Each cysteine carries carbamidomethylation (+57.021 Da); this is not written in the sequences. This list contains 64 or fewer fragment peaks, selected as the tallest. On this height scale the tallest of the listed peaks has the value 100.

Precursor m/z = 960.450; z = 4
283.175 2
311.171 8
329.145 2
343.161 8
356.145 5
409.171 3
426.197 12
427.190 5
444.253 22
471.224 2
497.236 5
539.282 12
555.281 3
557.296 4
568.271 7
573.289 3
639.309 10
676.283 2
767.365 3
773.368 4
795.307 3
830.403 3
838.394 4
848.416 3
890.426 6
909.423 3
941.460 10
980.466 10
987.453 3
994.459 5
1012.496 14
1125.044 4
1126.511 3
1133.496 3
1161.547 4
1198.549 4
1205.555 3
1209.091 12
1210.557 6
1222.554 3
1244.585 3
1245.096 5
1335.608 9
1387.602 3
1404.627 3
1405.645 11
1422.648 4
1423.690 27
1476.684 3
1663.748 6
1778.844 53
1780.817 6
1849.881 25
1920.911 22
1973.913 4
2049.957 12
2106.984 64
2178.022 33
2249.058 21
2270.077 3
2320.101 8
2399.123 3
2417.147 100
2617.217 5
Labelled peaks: y4 (444.253), y5 (573.289), y7 (773.368), y9 (941.460), y9^2 (471.224), y10 (1012.496), y12 (1198.549), y14 (1423.690), y17 (1778.844), y18 (1849.881), y19 (1920.911), y20 (2049.957), y21 (2106.984), y22 (2178.022), y23 (2249.058), y23^2 (1125.044), y24 (2320.101), y25 (2417.147), y25^2 (1209.091), y26^2 (1244.585), y27 (2617.217), b3 (343.161), b5 (557.296), b7 (848.416), b11 (1222.554), b13 (1422.648), y5-H2O (555.281), y25-H2O (2399.123), b4-H2O (426.197), b4-NH3 (427.190), b5-H2O (539.282), b7-H2O (830.403), b10-H2O (1133.496), b13-H2O (1404.627), b28-NH3^2 (1405.645), int(APAA) (311.171), int(AAGE) (329.145), int(PEE) (356.145), int(PAAAGE) (497.236), y26^2 13C (1245.096)
Top hit: DNLTLW(kyn)TSSEAEAPAAAGEAAPEEPKADAPAAEEPKAE [90%]
Modifications: oxidation to kynurenine on W6 | Elemental formula: C163H252N42O65 | Protein match: 14-3-3 domain-containing protein (SMACR_00625, A0A8S8ZRF9) | Organism: Sordaria macrospora | Precursor neutral mass: 3837.771 Da | Residues the ladder does not order: D1-L3, T4-L5, W6-T7, S8-A11, P22-E24, P25-K26, A27-D28, P30-A31, A32-E33, P35-E38

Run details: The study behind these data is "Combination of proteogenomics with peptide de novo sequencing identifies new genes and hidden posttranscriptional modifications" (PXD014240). Sample origin: Sordaria macrospora. Sample conditions: strain: R19027 (wild type); genotype: wild type; genome: PRJNA391581; material: mycelium; time: 7 days; medium: BMM liquid medium; method: trypsin digestion, pH 8. Digested with trypsin.